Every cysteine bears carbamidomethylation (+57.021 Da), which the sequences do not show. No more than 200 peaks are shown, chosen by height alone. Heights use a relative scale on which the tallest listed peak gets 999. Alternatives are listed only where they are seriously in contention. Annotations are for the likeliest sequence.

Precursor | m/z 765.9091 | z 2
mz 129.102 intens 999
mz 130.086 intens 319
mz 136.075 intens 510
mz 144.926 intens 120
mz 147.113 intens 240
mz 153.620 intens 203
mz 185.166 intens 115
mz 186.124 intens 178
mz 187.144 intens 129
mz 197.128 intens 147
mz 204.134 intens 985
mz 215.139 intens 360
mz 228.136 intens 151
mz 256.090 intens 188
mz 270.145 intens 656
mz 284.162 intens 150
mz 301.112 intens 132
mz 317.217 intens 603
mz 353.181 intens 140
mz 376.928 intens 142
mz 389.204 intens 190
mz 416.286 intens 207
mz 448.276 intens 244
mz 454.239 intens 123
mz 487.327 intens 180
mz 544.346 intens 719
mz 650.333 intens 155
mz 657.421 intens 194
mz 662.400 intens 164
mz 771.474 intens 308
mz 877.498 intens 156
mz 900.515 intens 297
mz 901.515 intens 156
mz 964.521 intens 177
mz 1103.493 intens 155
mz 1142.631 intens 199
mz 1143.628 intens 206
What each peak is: y1 (147.113), y2 (204.134), y3 (317.217), y4 (416.286), y5 (487.327), y6 (544.346), y7 (657.421), y8 (771.474), y9 (900.515), y11 (1142.631), b4 (389.204), y1-H2O (129.102), y1-NH3 (130.086), y2-H2O (186.124), b3-H2O (270.145), LT-CO internal (187.144), LT-H2O internal (197.128), LT internal (215.139), NI internal (228.136), y9 M+1 (901.515), y11 M+1 (1143.628)
Best match: SSLTNQENIGAVIGK
Conf.: confident, 99%
Competing matches: none
Chemical formula: C64H111N19O24
Theoretical neutral mass: 1529.8049 Da
Error: -0.8 ppm
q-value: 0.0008

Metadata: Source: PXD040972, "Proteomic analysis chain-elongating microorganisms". Conditions of this sample: organism: Clostridium kluyveri-dominated enrichment culture; material: cell pellet; medium: mineral medium. Proteins were digested with trypsin. Recorded with HCD fragmentation (instrument: Q Exactive).